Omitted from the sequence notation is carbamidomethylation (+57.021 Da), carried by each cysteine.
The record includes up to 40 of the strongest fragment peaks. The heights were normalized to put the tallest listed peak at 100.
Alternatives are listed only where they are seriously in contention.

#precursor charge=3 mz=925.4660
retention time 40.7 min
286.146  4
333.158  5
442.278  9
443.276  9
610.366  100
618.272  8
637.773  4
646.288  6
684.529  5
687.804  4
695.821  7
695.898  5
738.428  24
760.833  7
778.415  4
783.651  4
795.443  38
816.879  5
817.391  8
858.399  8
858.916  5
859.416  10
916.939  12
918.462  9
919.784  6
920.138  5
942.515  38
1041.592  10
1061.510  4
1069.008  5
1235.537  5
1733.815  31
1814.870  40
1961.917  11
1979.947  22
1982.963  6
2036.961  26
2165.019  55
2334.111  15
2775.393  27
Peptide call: RYTAGGEQENQGVELTVFGQPAPGLR [very likely, 90%]
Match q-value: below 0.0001; Source protein: TonB-dependent receptor (CCNA_03023, A0A0H3CAJ6); Measured neutral mass: 2773.376 Da; Stretches of unproven order: R1-G12, E14-L15, P21-A22, P23-R26
Fragment annotation: 333.158 FGQ internal; 442.278 y4; 610.366 y6; 637.773 b12-NH3²⁺; 646.288 b12²⁺; 695.821 b13²⁺; 738.428 y7; 778.415 y8-NH3; 795.443 y8; 816.879 b15²⁺; 858.399 b16-H2O²⁺; 916.939 b17²⁺; 919.784 prec-NH3³⁺; 942.515 y9; 1041.592 y10; 1733.815 b16; 1814.870 b17-H2O; 1961.917 b18-H2O; 1979.947 b18; 2036.961 b19; 2165.019 b20

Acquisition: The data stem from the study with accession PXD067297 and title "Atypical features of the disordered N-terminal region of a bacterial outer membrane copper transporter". Organism: Caulobacter vibrioides NA1000. Recorded for this sample: strain: NA1000; medium: PYE. Protease for the digest: trypsin. Acquisition instrument: timsTOF Pro.